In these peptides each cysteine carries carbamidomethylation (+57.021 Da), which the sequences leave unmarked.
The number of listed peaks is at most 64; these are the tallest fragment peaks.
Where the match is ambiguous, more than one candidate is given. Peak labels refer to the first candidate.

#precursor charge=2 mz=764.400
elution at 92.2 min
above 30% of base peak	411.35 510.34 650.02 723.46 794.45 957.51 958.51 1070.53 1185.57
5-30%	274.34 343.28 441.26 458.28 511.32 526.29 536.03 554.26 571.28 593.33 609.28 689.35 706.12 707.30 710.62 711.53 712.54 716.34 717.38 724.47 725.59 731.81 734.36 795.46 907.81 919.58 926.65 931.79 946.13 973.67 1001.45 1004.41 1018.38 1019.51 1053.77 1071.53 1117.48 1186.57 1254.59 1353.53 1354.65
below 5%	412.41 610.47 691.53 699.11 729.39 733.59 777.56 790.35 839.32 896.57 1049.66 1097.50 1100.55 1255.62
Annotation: y3 +HVR at 411.35, y4 +V at 510.34, y5 +V at 609.28, y6 +N at 723.46, y7 +A at 794.45, y8 +Y at 957.51, y9 +L at 1070.53, y10 +D at 1185.57, y10++ at 593.33, y11++ +L at 650.02, b3 +NDL at 343.28, b4 +D at 458.28, b5 +L at 571.28, b6 +Y at 734.36, b9 +ANV at 1018.38, b10 +V at 1117.48, b11 +H at 1254.59, b12 +V at 1353.53, b4-NH3 at 441.26, b5-NH3 at 554.26, b6-H2O at 716.34, b6-NH3 at 717.38, b9-NH3 at 1001.45, b10-NH3 at 1100.55, y3 isotope at 412.41, y4 isotope at 511.32, y5 isotope at 610.47, y6 isotope at 724.47, y7 isotope at 795.46, y8 isotope at 958.51, b9 isotope at 1019.51, y9 isotope at 1071.53, y10 isotope at 1186.57, b11 isotope at 1255.62, b12 isotope at 1354.65
Peptide call: NDLDLYANVVHVR
Confidence: 0.99
Modifications: none | Molecular formula: C67H106N20O21 | Backbone bonds with an ion: 11 of 12 | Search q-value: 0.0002 | From protein: Isocitric dehydrogenase subunit beta (Idh3b, Q9VD58) | Species: Drosophila melanogaster | Order not shown by the fragments: N1-D2

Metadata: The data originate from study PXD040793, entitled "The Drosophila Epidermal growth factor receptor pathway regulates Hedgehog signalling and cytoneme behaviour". Source species: Drosophila melanogaster. Proteolytic enzyme: trypsin. Instrument: LTQ Orbitrap Velos (fragmentation by CID). Fragment m/z values are accurate only to about 0.5.